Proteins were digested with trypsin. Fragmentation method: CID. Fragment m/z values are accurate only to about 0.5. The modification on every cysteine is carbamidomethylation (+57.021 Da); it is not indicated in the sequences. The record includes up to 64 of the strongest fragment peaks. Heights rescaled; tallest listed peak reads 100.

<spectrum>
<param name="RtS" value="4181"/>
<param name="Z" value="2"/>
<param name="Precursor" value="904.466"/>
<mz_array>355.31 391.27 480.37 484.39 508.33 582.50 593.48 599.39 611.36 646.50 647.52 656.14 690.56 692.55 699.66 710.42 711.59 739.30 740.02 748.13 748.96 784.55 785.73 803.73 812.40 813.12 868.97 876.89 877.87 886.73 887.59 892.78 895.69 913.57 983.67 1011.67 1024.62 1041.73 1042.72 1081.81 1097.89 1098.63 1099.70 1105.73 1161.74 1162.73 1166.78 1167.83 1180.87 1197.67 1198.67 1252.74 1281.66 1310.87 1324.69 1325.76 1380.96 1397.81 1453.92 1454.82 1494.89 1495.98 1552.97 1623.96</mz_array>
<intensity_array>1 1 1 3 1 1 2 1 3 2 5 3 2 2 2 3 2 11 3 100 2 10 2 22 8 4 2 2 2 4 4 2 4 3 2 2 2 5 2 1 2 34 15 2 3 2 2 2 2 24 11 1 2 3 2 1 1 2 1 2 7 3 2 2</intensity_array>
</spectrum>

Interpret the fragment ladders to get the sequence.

The precursor's neutral mass is 1806.917 Da, given m/z 904.466 and charge 2+.

Take water plus a proton (19.018) as the start and read the y series from the C-terminus:
y 355.31: +336.29 = residues left unassigned
y 484.39: +129.08 = E
y 647.52: +163.13 = Y
y 784.55: +137.03 = H
y 913.57: +129.02 = E
y 1041.73: +128.16 = K/Q
y 1098.63: +56.90 = G
y 1197.67: +99.04 = V
y 1310.87: +113.20 = L/I
y 1397.81: +86.94 = S
y 1494.89: +97.08 = P
Last y ion to whole peptide (MH+): 313.03 = residues left unassigned

The b ions, taken from the N-terminus, build up from a proton (1.007):
b 611.36: +610.35 = residues left unassigned
b 710.42: +99.06 = V
b 1161.74: +451.32 = residues left unassigned
b 1324.69: +162.95 = Y

Together the steps give [gap 313.03]PSLVG(K/Q)EHYE[gap 336.29], with each open stretch written as its mass. Any L could be I.

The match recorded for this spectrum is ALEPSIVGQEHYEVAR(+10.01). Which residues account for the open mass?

- ALE: calculated 313.164, observed 313.03
- VAR(+10.01): calculated 336.215, observed 336.29
Peptide mass: 1806.914 Da (calculated).

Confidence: very strong, 99%
Peak labels:
ion	m/z
y3	355.31
b5-H2O	480.37
y4	484.39
b6-H2O	593.48
b6	611.36
y5	647.52
y11(2+)	656.14
b7-H2O	692.55
y12(2+)	699.66
b7	710.42
b7+i	711.59
y13-H2O(2+)	739.30
y13(2+)	748.13
y6	784.55
y6+i	785.73
y14-H2O(2+) or b15-H2O(2+)	803.73
y7	913.57
y8	1041.73
y8+i	1042.72
y9	1098.63
y9+i	1099.70
b11	1161.74
b11+i	1162.73
y10	1197.67
y10+i	1198.67
y11	1310.87
b12	1324.69
b12+i	1325.76
y12	1397.81
y13	1494.89
y13+i	1495.98